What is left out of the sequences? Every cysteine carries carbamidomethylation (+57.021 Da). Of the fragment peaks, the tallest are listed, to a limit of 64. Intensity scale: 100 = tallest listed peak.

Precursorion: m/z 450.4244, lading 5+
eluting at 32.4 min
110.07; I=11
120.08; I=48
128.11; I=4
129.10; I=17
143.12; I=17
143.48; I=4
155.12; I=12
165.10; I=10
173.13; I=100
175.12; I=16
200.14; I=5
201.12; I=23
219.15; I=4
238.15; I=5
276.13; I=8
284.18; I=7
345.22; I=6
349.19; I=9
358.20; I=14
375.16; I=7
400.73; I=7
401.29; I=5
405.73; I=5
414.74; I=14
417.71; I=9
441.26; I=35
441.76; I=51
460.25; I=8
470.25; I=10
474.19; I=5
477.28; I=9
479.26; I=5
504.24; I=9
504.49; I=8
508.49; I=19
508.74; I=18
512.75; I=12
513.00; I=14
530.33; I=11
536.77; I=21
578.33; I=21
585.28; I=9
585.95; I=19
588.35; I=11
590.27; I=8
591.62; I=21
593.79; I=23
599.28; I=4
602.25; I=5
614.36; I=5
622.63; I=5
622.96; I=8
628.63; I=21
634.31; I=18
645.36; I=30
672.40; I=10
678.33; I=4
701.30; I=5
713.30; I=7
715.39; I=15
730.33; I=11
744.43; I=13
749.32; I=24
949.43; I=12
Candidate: TVFQSRDDINDEIHTSSRK
ID confidence: almost certain, 99%
PTMs: none | Error: -1.1 ppm | Explained intensity: 48% | Cleavages seen: 12 of 18 | From protein: Condensin complex subunit capg-1 (capg-1, G5EFJ4) | Measured neutral mass: 2247.086 Da
Assigned peaks:
110.07; I=11 (immonium H)
120.08; I=48 (immonium F)
128.11; I=4 (unassigned)
129.10; I=17 (y1-H2O)
143.12; I=17 (unassigned)
143.48; I=4 (unassigned)
155.12; I=12 (unassigned)
165.10; I=10 (unassigned)
173.13; I=100 (a2)
175.12; I=16 (unassigned)
200.14; I=5 (unassigned)
201.12; I=23 (b2)
219.15; I=4 (unassigned)
238.15; I=5 (unassigned)
276.13; I=8 (int. FQ)
284.18; I=7 (unassigned)
345.22; I=6 (unassigned)
349.19; I=9 (y6-H2O++)
358.20; I=14 (y6++)
375.16; I=7 (unassigned)
400.73; I=7 (unassigned)
401.29; I=5 (unassigned)
405.73; I=5 (y7-H2O++)
414.74; I=14 (y7++)
417.71; I=9 (b7++)
441.26; I=35 (unassigned)
441.76; I=51 (unassigned)
460.25; I=8 (y4-NH3)
470.25; I=10 (y8-H2O++)
474.19; I=5 (int. SRDD)
477.28; I=9 (y4)
479.26; I=5 (y8++)
504.24; I=9 (unassigned)
504.49; I=8 (unassigned)
508.49; I=19 (unassigned)
508.74; I=18 (unassigned)
512.75; I=12 (unassigned)
513.00; I=14 (unassigned)
530.33; I=11 (unassigned)
536.77; I=21 (y9++)
578.33; I=21 (y5)
585.28; I=9 (y10-NH3++)
585.95; I=19 (unassigned)
588.35; I=11 (unassigned)
590.27; I=8 (unassigned)
591.62; I=21 (y15+++)
593.79; I=23 (y10++)
599.28; I=4 (unassigned)
602.25; I=5 (unassigned)
614.36; I=5 (unassigned)
622.63; I=5 (unassigned)
622.96; I=8 (unassigned)
628.63; I=21 (unassigned)
634.31; I=18 (y16+++)
645.36; I=30 (unassigned)
672.40; I=10 (unassigned)
678.33; I=4 (unassigned)
701.30; I=5 (unassigned)
713.30; I=7 (unassigned)
715.39; I=15 (y6)
730.33; I=11 (unassigned)
744.43; I=13 (unassigned)
749.32; I=24 (unassigned)
949.43; I=12 (b8)

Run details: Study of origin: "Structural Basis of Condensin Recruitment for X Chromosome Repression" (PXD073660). Sample: Caenorhabditis elegans. Sample details: treatment: BS3 cross-linking; dose: 0.5 mM BS3; extract: in-gel trypsin digest of cross-linked bands. Proteins were cut into peptides with trypsin. Data were collected on Orbitrap Ascend.